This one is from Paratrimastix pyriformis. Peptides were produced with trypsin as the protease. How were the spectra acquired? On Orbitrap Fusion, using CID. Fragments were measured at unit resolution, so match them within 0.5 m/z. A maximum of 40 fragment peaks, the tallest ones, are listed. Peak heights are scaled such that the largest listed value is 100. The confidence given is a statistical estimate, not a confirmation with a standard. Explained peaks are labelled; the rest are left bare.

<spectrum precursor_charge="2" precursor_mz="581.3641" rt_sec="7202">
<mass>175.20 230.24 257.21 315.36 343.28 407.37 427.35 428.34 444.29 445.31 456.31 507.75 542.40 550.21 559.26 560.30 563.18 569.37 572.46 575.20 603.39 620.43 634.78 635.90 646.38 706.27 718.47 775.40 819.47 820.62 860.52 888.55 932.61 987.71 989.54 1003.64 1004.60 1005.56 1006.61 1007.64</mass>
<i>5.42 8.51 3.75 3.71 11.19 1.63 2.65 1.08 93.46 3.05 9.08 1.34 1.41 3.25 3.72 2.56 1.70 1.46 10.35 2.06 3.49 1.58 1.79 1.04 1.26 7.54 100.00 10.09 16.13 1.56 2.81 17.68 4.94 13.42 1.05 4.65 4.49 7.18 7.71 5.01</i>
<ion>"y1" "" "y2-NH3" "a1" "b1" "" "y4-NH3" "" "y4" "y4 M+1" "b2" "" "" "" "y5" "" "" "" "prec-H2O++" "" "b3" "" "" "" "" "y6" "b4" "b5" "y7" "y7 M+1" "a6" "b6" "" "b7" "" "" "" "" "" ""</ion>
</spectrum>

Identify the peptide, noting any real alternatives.
[+229.1629]-LIFDGIVR
Assignment confidence: 99%

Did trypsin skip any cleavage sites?
Count: 0.

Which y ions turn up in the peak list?
y1, y4, y5, y6 and y7.

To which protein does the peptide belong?
Uncharacterized protein (PAPYR_1825, A0ABQ8URD0), residues 343 to 350.

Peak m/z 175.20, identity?
m/z 175.20 represents y1, namely the last residue (R), charge 1+.